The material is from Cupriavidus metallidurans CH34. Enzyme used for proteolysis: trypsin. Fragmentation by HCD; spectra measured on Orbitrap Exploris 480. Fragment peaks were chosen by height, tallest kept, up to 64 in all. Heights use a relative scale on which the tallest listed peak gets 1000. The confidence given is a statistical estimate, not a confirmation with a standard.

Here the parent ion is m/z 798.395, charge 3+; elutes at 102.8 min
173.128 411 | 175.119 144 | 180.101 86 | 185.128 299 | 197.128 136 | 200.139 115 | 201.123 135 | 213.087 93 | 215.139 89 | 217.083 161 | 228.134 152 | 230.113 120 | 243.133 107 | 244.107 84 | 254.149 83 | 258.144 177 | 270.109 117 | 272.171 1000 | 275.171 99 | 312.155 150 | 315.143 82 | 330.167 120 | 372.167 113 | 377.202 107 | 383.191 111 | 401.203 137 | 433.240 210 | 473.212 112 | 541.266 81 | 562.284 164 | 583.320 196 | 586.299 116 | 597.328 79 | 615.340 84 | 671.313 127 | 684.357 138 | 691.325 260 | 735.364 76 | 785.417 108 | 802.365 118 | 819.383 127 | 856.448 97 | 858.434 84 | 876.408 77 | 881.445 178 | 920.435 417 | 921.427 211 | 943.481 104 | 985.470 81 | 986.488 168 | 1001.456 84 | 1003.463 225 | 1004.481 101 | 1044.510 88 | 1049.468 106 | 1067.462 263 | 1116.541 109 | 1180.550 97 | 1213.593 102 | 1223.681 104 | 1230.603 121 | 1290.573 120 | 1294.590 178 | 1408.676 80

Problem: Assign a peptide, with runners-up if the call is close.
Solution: LASELTGWQINIM(+15.99)TQEESAQK 0.99

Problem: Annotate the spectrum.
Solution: {"b2": 185.128, "b3-H2O": 254.149, "y2-NH3": 258.144, "y2": 275.171, "internal SEL-H2O": 312.155, "internal SEL": 330.167, "internal GWQ": 372.167, "b4-H2O": 383.191, "b4": 401.203, "y4": 433.240, "internal TGWQ": 473.212, "y5": 562.284, "b6-H2O": 597.328, "b6": 615.340, "y6": 691.325, "y7": 819.383, "b8": 858.434, "y8": 920.435, "b9": 986.488, "y9-CH4SO": 1003.463, "y9": 1067.462, "y10": 1180.550, "y11-CH4SO": 1230.603, "y11": 1294.590}
Probable second peptide in the scan: STTPHFPIYMDYSATTPVDPR, charge 3, m/z 799.38; its peaks: y1 175.119, y2 272.171, y5 583.320, b6 671.313, y7 785.417, y8 856.448, b8 881.445, y9 943.481, b9 1044.510, b11 1290.573